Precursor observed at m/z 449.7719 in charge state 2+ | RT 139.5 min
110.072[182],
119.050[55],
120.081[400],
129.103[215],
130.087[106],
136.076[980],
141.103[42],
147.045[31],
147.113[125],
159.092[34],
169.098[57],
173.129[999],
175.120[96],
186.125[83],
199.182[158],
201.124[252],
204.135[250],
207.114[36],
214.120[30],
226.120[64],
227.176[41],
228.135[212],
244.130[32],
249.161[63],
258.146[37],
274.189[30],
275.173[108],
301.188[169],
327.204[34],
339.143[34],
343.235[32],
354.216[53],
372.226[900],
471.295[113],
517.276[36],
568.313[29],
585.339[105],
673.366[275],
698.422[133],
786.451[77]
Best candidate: SLLNVPAGK, near certain, 99%
Mods: none | Elemental formula: C40H71N11O12 | Precursor mass error: +1.0 ppm | Neutral mass: 897.529 Da
Assigned peaks: 173.129: a2+, 372.226: y4+, 201.124: b2+, 204.135: y2+, 129.103: y1-H2O+, 228.135: int(LN), 199.182: int(LL-CO), 698.422: y7+, 147.113: y1+, 471.295: y5+, 275.173: y3+, 130.087: y1-NH3+, 585.339: y6+, 186.125: y2-H2O+, 226.120: int(PAG), 169.098: int(PA), 354.216: y4-H2O+, 141.103: int(PA-CO), 227.176: int(LL), 258.146: y3-NH3+, 327.204: int(LNV), 214.120: int(NV), 568.313: y6-NH3+

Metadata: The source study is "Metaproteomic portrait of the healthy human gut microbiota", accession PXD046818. Conditions of this sample: organism: human gut metagenome; material: feces; clinical group: healthy. The digestion used trypsin. Acquisition details: instrument orbitrap, fragmentation HCD.